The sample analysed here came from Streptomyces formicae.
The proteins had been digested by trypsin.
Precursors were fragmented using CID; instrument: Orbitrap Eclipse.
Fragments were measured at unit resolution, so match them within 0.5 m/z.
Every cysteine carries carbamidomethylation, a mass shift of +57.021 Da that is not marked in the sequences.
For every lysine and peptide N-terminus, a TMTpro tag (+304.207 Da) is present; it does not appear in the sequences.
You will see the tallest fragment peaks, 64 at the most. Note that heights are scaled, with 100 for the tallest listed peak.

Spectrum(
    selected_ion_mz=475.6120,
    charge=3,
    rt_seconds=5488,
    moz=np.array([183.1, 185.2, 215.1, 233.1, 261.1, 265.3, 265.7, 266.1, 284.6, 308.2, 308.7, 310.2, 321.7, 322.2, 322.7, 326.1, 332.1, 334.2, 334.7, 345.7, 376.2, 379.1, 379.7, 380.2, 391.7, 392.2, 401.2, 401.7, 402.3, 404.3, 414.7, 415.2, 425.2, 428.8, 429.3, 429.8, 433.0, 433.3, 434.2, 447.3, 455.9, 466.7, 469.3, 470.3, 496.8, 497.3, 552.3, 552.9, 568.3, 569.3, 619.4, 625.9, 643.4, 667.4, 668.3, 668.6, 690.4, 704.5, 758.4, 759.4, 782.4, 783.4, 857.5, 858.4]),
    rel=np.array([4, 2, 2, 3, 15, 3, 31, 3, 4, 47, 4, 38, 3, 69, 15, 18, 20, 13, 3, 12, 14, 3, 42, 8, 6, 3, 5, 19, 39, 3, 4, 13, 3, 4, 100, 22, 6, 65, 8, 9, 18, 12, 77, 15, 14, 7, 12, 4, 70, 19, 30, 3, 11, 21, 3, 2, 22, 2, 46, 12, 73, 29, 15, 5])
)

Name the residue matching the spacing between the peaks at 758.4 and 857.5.
Subtraction gives 99.1, which matches the residue mass of valine (V) (99.1).

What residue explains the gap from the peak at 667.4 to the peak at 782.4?
The gap amounts to 115.0; the matching residue is aspartate (D) at residue mass 115.0.

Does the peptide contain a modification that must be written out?
The answer is no.

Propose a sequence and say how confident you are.
QPLDVVFFR (99%)

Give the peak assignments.
322.2 → y2
469.3 → y3
568.3 → y4
284.6 → y4^2
667.4 → y5
334.2 → y5^2
782.4 → y6
391.7 → y6^2
496.8 → y8^2
433.3 → b1
643.4 → b3
758.4 → b4
379.7 → b4^2
857.5 → b5
429.3 → b5^2
552.3 → b7^2
625.9 → b8^2
434.2 → b1 13C
470.3 → y3 13C
569.3 → y4 13C
668.3 → y5 13C
759.4 → b4 13C
783.4 → y6 13C
858.4 → b5 13C

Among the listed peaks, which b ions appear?
b1, b3, b4, b5, b7 and b8.